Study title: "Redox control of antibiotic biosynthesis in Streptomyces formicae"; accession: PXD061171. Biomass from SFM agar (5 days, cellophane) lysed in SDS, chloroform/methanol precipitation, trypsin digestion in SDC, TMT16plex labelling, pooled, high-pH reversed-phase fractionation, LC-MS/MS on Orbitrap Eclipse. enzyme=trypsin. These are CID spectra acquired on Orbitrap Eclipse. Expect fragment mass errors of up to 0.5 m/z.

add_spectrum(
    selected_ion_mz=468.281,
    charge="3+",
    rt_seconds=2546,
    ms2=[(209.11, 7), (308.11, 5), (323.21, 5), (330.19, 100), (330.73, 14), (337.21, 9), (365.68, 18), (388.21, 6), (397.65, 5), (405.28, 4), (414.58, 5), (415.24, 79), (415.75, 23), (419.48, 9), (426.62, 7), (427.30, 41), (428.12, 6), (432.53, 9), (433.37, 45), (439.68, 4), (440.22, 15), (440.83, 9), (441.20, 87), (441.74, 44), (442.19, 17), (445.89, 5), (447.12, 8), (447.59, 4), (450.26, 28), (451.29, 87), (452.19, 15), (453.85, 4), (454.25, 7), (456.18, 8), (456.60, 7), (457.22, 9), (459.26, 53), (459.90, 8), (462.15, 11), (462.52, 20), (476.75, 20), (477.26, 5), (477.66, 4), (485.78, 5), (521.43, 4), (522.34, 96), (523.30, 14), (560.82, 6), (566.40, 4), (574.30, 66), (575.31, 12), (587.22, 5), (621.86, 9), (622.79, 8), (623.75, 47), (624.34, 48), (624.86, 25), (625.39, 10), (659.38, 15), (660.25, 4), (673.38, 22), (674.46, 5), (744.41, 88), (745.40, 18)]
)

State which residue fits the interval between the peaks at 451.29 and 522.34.
Observed difference: 71.05. Matching residue: alanine (A). Residue mass: 71.04.

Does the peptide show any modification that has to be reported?
Yes. Mods: a TMTpro tag on the N-terminus and a TMTpro tag on K8.

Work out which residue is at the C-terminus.
The residue is lysine (K).

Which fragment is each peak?
mz,ion
451.29,y1 +K(+304.21)
522.34,y2 +A
659.38,y3 +H
330.19,y3++
365.68,y4++ +A
415.24,y5++ +V
521.43,y7++ +PD
459.26,b2 +(+304.21)-GP
574.30,b3 +D
673.38,b4 +V
337.21,b4++
744.41,b5 +A
441.20,b6++ +H
476.75,b7++ +A
433.37,y1-H2O
462.52,precursor-H2O+++
452.19,y1 isotope
523.30,y2 isotope
575.31,b3 isotope
660.25,y3 isotope
674.46,b4 isotope
745.40,b5 isotope

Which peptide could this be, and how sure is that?
1. (+304.21)-GPDVAHAK(+304.21)	99%

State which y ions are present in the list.
y1, y2, y3, y4, y5 and y7.